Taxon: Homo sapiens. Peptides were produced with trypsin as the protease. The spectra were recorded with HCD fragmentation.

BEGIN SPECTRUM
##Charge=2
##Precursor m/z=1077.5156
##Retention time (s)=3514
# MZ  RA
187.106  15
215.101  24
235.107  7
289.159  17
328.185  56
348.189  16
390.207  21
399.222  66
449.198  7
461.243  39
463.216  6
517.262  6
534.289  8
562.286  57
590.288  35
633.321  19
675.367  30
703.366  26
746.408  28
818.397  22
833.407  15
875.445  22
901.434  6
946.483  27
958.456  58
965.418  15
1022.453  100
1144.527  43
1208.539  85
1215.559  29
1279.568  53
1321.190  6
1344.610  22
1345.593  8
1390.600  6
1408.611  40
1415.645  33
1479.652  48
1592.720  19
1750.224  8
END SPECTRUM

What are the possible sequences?
  DVLAYLAEAWGM(ox)DIEATNR: very high

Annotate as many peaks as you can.
y2 at 289.159 | y3 at 390.207 | y4 at 461.243 | y5 at 590.288 | y6 at 703.366 | y7 at 818.397 | y8 at 965.418 | y9 at 1022.453 | y10 at 1208.539 | y11 at 1279.568 | y12 at 1408.611 | y13 at 1479.652 | y14 at 1592.720 | b2 at 215.101 | b3 at 328.185 | b4 at 399.222 | b5 at 562.286 | b6 at 675.367 | b7 at 746.408 | b8 at 875.445 | b9 at 946.483 | y8-CH4SO at 901.434 | y9-CH4SO at 958.456 | y10-CH4SO at 1144.527 | y12-CH4SO at 1344.610 | y12-H2O at 1390.600 | y13-CH4SO at 1415.645 | a2 at 187.106 | a5 at 534.289 | int AY at 235.107 | int LAY at 348.189

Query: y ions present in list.
y2, y3, y4, y5, y6, y7, y8, y9, y10, y11, y12, y13 and y14.